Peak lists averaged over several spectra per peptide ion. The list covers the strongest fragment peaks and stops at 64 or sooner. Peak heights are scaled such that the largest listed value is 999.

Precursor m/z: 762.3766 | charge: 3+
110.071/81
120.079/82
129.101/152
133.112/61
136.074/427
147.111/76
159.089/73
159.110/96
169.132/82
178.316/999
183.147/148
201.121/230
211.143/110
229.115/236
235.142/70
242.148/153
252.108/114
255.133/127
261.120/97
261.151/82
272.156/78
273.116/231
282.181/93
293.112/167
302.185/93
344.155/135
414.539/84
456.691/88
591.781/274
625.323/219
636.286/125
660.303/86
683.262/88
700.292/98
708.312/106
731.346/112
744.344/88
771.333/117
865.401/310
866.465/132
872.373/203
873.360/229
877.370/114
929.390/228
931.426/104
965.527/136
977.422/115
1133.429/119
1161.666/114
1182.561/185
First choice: TGNAPAILQVYEVGTATM[+15.9949]M[+15.9949]ASK
Confidence: 90%
Share of listed intensity explained: 37%
Backbone bonds with an ion: 10 of 21
Protein match: sn-glycerol-3-phosphate-binding periplasmic protein UgpB (ugpB, P0AG80)
Location: 78-99
Taxon: Escherichia coli
Labelled peaks:
147.111 y1+
700.292 y6+
771.333 y7+
872.373 y8+
929.390 y9+
273.116 b3+
344.155 b4+
625.323 b7+
866.465 b9+
965.527 b10+
129.101 y1-H2O+
636.286 y6-CH4SO+
683.262 y6-NH3+
865.401 y9-CH4SO+
456.691 y9-NH3++
282.181 int(PAI)
136.074 imm. Y

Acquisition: Organism(s): Escherichia coli. Dissociation method: HCD.